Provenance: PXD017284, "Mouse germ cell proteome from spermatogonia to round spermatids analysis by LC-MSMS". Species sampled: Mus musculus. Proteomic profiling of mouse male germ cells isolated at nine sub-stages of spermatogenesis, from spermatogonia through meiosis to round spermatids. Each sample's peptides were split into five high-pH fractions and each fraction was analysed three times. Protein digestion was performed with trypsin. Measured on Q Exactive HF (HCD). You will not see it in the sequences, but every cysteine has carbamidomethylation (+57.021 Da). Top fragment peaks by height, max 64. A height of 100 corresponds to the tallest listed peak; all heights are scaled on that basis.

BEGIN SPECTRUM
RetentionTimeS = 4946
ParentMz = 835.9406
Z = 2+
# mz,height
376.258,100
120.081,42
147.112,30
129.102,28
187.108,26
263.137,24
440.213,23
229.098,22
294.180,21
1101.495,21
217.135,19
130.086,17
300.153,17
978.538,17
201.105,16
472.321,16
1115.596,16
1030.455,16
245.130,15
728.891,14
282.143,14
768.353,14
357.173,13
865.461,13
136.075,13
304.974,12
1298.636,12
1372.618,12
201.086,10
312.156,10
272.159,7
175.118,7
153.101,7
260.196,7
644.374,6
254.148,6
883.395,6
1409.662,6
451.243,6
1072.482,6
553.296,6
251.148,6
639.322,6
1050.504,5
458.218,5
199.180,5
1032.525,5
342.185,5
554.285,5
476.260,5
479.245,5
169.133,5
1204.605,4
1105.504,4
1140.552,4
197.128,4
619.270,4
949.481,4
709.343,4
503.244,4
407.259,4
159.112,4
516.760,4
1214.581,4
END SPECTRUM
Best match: DVPMLHLDEITLFK
How sure: very high, 99%
Chemical formula: C77H123N17O22S
Calculated monoisotopic mass: 1669.8749 Da
Precursor error: -5.0 ppm
Share of listed intensity explained: 31%
Bond coverage: 9 of 13
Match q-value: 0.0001
From protein: F-box and leucine-rich repeat protein 18 (Fbxl18, E9PYR1)
Assignments:
120.081: imm F
129.102: y1-18
130.086: y1-17
147.112: y1
187.108: a2
294.180: y2
312.156: b3
342.185: internal PML
407.259: y3
728.891: y12^2+
865.461: y7
978.538: y8
1050.504: b9
1115.596: y9